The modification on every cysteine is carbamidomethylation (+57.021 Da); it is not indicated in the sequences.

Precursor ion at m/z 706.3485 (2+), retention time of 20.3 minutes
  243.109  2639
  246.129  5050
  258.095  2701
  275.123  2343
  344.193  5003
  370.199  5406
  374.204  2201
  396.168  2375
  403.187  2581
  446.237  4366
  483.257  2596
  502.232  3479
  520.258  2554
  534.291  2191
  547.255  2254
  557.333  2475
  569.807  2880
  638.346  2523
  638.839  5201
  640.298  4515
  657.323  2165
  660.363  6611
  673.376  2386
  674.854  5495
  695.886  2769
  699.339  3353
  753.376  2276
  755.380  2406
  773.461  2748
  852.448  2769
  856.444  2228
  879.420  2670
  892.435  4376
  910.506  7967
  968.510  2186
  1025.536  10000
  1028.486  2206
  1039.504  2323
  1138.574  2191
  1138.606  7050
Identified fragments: 755.380 y6 | 892.435 y7 | 1039.504 y8 | 1138.574 y9 | 520.258 b4 | 657.323 b5 | 246.129 a2
Match: CIVFHEVQHSR (confidence 90%)
PTMs: only the fixed ones
Formula: C61H94N20O17S
Theoretical neutral mass: 1410.6827 Da
Intensity explained: 15%
Bond coverage: 4 of 10
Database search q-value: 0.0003
Precursor neutral mass: 1410.682 Da
Order not shown by the fragments: C1-I2, E6-R11
Probably co-isolated: HHIDHITIPSSR [z=2] - 275.123 b2 | 446.237 y4 | 640.298 b5 | 660.363 y6 | 753.376 b6 | 910.506 y8 | 1025.536 y9

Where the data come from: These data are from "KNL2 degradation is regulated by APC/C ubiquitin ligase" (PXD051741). Biological source: Arabidopsis thaliana. Experimental condition: extract: IgG bead affinity purification, in-gel tryptic digest. Proteins were cut into peptides with trypsin. Mass spectrometer: maXis.